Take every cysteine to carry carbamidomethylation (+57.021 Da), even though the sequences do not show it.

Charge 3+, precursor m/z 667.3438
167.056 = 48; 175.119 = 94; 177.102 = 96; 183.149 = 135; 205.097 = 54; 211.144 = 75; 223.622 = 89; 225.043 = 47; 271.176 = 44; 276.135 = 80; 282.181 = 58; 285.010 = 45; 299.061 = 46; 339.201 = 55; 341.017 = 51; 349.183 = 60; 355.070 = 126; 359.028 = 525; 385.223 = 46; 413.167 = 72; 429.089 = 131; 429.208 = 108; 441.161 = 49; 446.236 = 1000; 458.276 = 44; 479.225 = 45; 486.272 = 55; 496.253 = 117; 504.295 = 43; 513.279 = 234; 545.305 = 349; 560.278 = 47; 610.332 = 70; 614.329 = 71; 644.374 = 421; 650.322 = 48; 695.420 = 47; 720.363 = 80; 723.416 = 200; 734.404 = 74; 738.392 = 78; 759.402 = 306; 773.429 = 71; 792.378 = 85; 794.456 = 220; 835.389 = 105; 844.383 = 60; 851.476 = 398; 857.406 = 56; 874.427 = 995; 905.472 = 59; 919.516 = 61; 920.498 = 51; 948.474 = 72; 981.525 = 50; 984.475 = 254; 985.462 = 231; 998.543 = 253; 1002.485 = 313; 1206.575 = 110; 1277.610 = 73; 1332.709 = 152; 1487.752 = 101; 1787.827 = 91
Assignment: KQQQPLAGFQN[Deamidated]DVVPSSR (0.99)
Modifications: deamidation on N11
Calculated monoisotopic mass: 1999.0123 Da
Error: -1.4 ppm
Bonds covered: 14 of 17
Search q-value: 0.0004
Neutral mass: 1999.010 Da
Peak annotations: y1 = 175.119 | y3 = 349.183 | y4 = 446.236 | y4 2+ = 223.622 | y5 = 545.305 | y6 = 644.374 | y7 = 759.402 | y8 = 874.427 | y9 = 1002.485 | y11 = 1206.575 | y12 = 1277.610 | y14 = 1487.752 | b3 = 385.223 | b4 = 513.279 | b5 = 610.332 | b6 = 723.416 | b7 = 794.456 | b8 = 851.476 | b9 = 998.543 | y4-NH3 = 429.208 | y8-NH3 = 857.406 | y9-H2O = 984.475 | y9-NH3 = 985.462 | b4-NH3 = 496.253 | b9-NH3 = 981.525 | a6 = 695.420 | internal GF-CO = 177.102 | internal PL-CO = 183.149 | internal GF = 205.097 | internal PL = 211.144 | internal FQ = 276.135 | internal PLA = 282.181 | internal QPL = 339.201 | internal PLAGF = 486.272 | internal PLAGFQ = 614.329

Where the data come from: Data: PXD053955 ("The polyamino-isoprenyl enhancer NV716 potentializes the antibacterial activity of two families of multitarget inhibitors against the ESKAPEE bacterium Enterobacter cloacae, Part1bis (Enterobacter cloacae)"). The sample is from Enterobacter cloacae. Experimental condition: strain: ATCC 23355; material: cell lysate; extract: streptavidin enrichment of click-labelled proteins. Digested with trypsin. Acquisition was done on Q Exactive Plus. Multiply charged fragments may be listed at their singly charged m/z, since the data were charge-deconvoluted.